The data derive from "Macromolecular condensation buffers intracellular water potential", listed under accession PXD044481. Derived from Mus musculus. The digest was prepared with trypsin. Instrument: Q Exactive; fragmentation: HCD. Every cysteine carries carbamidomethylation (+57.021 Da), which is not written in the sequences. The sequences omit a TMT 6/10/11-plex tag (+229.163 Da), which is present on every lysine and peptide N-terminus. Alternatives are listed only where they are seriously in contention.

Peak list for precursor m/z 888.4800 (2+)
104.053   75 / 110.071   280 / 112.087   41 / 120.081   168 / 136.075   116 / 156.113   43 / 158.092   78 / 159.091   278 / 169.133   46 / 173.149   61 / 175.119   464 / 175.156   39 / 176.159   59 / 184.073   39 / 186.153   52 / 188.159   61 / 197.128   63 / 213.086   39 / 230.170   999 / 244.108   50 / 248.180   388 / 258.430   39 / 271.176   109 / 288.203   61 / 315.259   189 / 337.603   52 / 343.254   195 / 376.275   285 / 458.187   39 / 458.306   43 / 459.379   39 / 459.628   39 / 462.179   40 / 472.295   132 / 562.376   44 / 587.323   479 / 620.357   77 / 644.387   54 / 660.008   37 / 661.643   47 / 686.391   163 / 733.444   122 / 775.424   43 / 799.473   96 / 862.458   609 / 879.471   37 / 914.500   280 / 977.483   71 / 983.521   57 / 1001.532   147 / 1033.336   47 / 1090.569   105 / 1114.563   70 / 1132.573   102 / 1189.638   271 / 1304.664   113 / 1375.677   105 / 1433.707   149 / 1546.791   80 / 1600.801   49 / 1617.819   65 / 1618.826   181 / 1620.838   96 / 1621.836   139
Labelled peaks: 175.12 is y_1; 288.20 is y_2; 458.31 is y_4; 644.39 is y_5; 775.42 is y_6; 862.46 is y_7; 977.48 is y_8; 1090.57 is y_9; 1189.64 is y_10; 1304.66 is y_11; 1433.71 is y_12; 343.25 is b_1; 472.30 is b_2; 587.32 is b_3; 686.39 is b_4; 799.47 is b_5; 914.50 is b_6; 1001.53 is b_7; 1132.57 is b_8; 1375.68 is b_10; 158.09 is y_1-NH3; 271.18 is y_2-NH3; 983.52 is b_7-H2O; 1114.56 is b_8-H2O; 315.26 is a_1; 879.47 is parent-H2O 2+; 244.11 is WG internal; 462.18 is SMWG internal; 104.05 is immonium M; 112.09 is immonium R-NH3; 159.09 is immonium W; 230.17 is tag ion
What it could be: {"LEDVLDSMWGILR": "99%"}
Monoisotopic mass: 1774.9490 Da
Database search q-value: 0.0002
Source protein: Nesprin-2 (Syne2, Q6ZWQ0)
Location: 4699-4711